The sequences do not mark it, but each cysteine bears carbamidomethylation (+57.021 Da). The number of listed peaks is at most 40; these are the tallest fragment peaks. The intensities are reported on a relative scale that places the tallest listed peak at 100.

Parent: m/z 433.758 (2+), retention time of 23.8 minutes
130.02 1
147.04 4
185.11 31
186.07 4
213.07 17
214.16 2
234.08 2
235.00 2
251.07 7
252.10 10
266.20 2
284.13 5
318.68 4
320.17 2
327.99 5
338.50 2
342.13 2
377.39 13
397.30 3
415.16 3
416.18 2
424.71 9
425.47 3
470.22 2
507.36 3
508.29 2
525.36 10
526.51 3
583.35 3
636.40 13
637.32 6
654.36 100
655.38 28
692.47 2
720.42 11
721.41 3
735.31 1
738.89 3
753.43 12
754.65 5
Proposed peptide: IVEQLHK
Chance of being right: 0.99
Modifications: none | Calculated monoisotopic mass: 865.5022 Da | Matched intensity: 81% | Backbone bonds with an ion: 6 of 6 | Protein match: Dihydrolipoyl dehydrogenase (HNR31_000138, A0A7W0BYF8) | Location: 90-96 | Protein's organism: Thermaerobacillus caldiproteolyticus | Order taken from the database: none
Interpreted peaks: 147.04 -> y1, 185.11 -> a2, 213.07 -> b2, 266.20 -> y2-H2O, 284.13 -> y2, 377.39 -> y6²⁺, 397.30 -> y3, 424.71 -> prec-H2O²⁺, 470.22 -> b4, 507.36 -> y4-H2O, 525.36 -> y4, 526.51 -> y4 iso1, 583.35 -> b5, 636.40 -> y5-H2O, 654.36 -> y5, 655.38 -> y5 iso1, 692.47 -> a6, 720.42 -> b6, 721.41 -> b6 iso1, 753.43 -> y6

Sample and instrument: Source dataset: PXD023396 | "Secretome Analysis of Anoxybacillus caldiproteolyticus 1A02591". The sample was taken from Thermaerobacillus caldiproteolyticus. Sample details: strain: 1A02591; material: culture supernatant (secretome); medium: casein medium (0.3% casein, 0.2% yeast extract, artificial seawater, pH 7.5); time: 12 h growth at 55°C; extract: TCA/acetone precipitated proteins, trypsin digest; genome: JAEILW000000000. The digestion used trypsin. How were the spectra acquired? On LTQ Orbitrap Elite, using CID. Fragment m/z values are accurate only to about 0.5.